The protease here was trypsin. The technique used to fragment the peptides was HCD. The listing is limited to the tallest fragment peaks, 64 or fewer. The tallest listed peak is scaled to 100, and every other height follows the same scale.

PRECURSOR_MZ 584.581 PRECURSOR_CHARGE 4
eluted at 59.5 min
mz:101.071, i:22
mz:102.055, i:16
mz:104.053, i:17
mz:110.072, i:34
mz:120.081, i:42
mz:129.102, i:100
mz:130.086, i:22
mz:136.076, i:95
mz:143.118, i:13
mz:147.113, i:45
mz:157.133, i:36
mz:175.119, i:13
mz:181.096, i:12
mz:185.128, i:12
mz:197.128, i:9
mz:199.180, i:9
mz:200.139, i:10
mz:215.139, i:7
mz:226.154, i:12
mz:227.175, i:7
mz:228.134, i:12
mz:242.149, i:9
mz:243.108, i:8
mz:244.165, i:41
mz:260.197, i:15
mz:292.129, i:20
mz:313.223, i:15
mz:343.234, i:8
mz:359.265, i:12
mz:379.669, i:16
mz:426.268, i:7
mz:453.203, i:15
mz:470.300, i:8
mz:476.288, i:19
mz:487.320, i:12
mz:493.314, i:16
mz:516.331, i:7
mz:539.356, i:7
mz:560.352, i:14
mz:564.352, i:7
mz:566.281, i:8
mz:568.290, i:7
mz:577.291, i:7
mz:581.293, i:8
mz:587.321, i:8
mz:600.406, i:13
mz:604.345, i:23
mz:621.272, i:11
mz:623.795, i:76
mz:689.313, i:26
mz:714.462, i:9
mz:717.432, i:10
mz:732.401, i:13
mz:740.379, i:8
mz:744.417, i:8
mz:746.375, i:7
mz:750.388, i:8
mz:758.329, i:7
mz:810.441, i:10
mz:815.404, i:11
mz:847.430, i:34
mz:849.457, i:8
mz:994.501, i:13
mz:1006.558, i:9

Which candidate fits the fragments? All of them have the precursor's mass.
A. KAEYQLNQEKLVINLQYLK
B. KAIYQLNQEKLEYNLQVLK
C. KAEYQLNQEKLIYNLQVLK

B, peptide KAIYQLNQEKLEYNLQVLK.

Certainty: confident
Peak annotations:
m/z 147.113: y1
m/z 260.197: y2
m/z 359.265: y3
m/z 487.320: y4
m/z 244.165: y4²⁺
m/z 600.406: y5
m/z 1006.558: y8
m/z 200.139: b2
m/z 313.223: b3
m/z 476.288: b4
m/z 604.345: b5
m/z 717.432: b6
m/z 129.102: y1-H2O
m/z 130.086: y1-NH3
m/z 470.300: y4-NH3
m/z 587.321: b5-NH3
m/z 101.071: immonium Q
m/z 102.055: immonium E
m/z 136.076: immonium Y